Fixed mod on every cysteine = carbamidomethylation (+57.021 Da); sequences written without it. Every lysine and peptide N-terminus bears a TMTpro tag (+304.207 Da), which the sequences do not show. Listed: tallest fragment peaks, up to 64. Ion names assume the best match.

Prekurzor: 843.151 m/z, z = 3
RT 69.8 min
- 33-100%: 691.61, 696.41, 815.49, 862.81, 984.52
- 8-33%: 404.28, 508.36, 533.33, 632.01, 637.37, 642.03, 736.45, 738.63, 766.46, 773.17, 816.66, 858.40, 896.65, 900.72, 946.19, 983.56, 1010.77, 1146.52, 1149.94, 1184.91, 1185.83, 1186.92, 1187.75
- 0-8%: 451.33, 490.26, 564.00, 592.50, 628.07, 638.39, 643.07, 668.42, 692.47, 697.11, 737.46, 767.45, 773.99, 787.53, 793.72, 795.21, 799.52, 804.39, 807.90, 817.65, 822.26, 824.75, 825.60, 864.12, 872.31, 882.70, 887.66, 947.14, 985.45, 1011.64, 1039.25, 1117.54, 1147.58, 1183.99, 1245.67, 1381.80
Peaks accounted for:
451.33: y1+ +K
508.36: y2+ +G
637.37: y3+ +E
736.45: y4+ +V
983.56: y6+ +SC
1146.52: y7+ +Y
1245.67: y8+ +V
564.00: b4++
592.50: b5++ +G
642.03: b6++ +V
1381.80: b7+ +V
691.61: b7++
773.17: b8++ +Y
946.19: b11++ +SCV
1010.77: b12++ +E
1039.25: b13++ +G
638.39: y3+ M+1
1147.58: y7+ M+1
Leading candidate: KIEFGVVYSCVEGK [almost certain]
Modified residues: only the fixed ones | Chemical formula: C97[13C]21H190N20[15N]6O31S | Theoretical neutral mass: 2526.4338 Da | Matched intensity: 27% | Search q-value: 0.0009 | Taxon: Homo sapiens | Observed mass: 2526.431 Da | Order taken from the database: K1-F4, S9-C10

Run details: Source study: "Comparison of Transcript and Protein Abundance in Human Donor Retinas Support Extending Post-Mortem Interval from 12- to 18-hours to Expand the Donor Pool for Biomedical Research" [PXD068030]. The sample derives from Homo sapiens. The study tested whether extending the post-mortem interval from 12 to 18 hours changes transcript and protein abundance in human donor retinas. Paired eyes from 7 donors were used: the right eye retina was preserved at 12 hours and the left eye at 18 hours. Proteins were measured by TMTpro 16-plex quantitative proteomics, with all samples in one multiplex split into high-pH fractions. Sample details: material: retina (macular punch inferior to fovea); mixed in multiplex: post-mortem interval 12 h and 18 h, 7 donors; fraction: high pH fraction 33% acetonitrile. The peptides result from digestion with trypsin. Acquisition: CID on Orbitrap Eclipse. Expect fragment mass errors of up to 0.5 m/z.